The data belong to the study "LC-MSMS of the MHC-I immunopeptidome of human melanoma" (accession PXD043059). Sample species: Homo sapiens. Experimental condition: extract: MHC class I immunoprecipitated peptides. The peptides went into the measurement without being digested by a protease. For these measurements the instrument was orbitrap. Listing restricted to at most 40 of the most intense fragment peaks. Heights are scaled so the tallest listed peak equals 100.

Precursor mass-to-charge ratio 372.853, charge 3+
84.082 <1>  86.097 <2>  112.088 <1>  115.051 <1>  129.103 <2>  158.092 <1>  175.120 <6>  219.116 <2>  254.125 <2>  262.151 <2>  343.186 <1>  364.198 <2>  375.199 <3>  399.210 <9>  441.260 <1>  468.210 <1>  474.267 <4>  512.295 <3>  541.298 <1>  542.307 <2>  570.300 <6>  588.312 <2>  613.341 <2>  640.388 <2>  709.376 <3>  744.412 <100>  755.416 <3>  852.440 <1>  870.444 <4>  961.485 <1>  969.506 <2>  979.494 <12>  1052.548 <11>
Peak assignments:
* 175.12 = y1
* 262.15 = y2
* 399.21 = y3
* 512.30 = y4
* 640.39 = y5
* 755.42 = y6
* 870.44 = y7
* 969.51 = y8
* 158.09 = y1-NH3
* 852.44 = y7-H2O
* 219.12 = a2
* 84.08 = imm K-NH3
* 86.10 = imm L/I
* 112.09 = imm R-NH3
Top hit: M[+15.9949]VDDKIHSR
Match probability: 0.99
Modified residues: oxidation on M1; Elemental formula: C45H77N15O16S; Calculated monoisotopic mass: 1115.5393 Da; Matched intensity: 20%; Bond coverage: 8 of 8; From protein: DNA-directed RNA polymerase II subunit RPB2 (POLR2B, P30876); Location: 1054-1062; Taxon: Homo sapiens; Precursor neutral mass: 1115.537 Da